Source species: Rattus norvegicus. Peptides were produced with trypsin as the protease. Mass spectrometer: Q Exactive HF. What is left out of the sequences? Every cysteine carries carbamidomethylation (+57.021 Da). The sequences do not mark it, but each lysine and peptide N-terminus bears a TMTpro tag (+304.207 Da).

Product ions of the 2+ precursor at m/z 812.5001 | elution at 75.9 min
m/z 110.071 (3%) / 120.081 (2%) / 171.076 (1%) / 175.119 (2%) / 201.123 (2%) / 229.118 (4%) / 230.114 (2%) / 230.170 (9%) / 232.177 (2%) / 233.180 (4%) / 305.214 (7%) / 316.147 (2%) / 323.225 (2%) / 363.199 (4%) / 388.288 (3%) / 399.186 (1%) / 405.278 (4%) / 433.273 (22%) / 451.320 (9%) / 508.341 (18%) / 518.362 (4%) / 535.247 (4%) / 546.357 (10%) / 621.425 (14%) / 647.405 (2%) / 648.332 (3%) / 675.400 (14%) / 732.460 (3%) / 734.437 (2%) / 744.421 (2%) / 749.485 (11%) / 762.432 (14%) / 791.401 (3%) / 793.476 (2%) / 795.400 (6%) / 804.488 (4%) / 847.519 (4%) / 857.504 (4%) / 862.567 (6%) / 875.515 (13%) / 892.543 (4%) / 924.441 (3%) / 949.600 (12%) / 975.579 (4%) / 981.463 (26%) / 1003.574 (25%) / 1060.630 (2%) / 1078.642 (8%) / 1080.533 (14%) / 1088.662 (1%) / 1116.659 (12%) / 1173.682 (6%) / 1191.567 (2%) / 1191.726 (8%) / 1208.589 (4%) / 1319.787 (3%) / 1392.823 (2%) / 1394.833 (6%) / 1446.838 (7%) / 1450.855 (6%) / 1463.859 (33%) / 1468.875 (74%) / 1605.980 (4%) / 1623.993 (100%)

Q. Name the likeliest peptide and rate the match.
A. QIESLQLGK
Est. probability: 0.99
Could also be: none in contention

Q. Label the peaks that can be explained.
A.
- y1, 451.320
- y2, 508.341
- y3, 621.425
- y4, 749.485
- y5, 862.567
- y6, 949.600
- y7, 1078.642
- y8, 1191.726
- b1, 433.273
- b2, 546.357
- b3, 675.400
- b4, 762.432
- b5, 875.515
- b6, 1003.574
- b7, 1116.659
- b8, 1173.682
- y4-NH3, 732.460
- y7-H2O, 1060.630
- b4-H2O, 744.421
- b5-H2O, 857.504
- a1, 405.278
- a2, 518.362
- a3, 647.405
- a4, 734.437
- a5, 847.519
- a6, 975.579
- a7, 1088.662
- precursor, 1623.993
- tag ion, 305.214

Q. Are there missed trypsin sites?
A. None.

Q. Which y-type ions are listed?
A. y1, y2, y3, y4, y5, y6, y7 and y8.